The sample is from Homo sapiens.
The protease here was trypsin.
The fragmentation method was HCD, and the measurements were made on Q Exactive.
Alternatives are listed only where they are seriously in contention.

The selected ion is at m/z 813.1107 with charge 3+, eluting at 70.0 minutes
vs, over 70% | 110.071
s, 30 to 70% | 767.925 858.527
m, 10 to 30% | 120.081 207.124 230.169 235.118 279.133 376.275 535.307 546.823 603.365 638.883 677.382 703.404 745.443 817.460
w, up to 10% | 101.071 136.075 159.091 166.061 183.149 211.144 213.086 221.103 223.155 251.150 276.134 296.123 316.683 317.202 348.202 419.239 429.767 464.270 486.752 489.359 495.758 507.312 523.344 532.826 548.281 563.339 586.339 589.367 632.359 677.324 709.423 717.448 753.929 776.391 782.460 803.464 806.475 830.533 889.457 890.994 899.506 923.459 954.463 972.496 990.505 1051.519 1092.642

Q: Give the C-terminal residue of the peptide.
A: Tyrosine, symbol Y.

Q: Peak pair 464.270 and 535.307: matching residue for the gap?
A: Peak-to-peak difference 71.037; matches alanine (A), residue mass 71.037.

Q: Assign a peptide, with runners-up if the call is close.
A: [TMT6plex]-SFAPILPHLAEEVFQHIPY
Certainty: 0.99
Also possible: nothing close

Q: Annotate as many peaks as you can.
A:
- 101.071: Imm-Q
- 110.071: Imm-H
- 120.081: Imm-F
- 136.075: Imm-Y
- 183.149: int. PI-CO
- 207.124: int. PH-CO
- 211.144: int. PI
- 223.155: int. HL-CO
- 230.169: whole tag
- 235.118: int. PH
- 251.150: int. HL
- 276.134: int. FQ
- 279.133: y2
- 317.202: b1
- 348.202: int. LPH
- 419.239: int. PHLA
- 464.270: b2
- 507.312: a3
- 535.307: b3
- 546.823: b8++
- 548.281: int. PHLAE
- 603.365: b9++
- 632.359: b4
- 638.883: b10++
- 677.324: int. PHLAEE
- 703.404: b11++
- 717.448: a5
- 745.443: b5
- 767.925: b12++
- 817.460: b13++
- 830.533: a6
- 858.527: b6
- 890.994: b14++
- 1092.642: b8

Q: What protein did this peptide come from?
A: Isoleucine--tRNA ligase, mitochondrial (IARS2, Q9NSE4), residues 833 to 851.

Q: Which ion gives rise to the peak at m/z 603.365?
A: The peak at m/z 603.365 belongs to b9++, i.e. the first 9 residues (SFAPILPHL), charge 2+.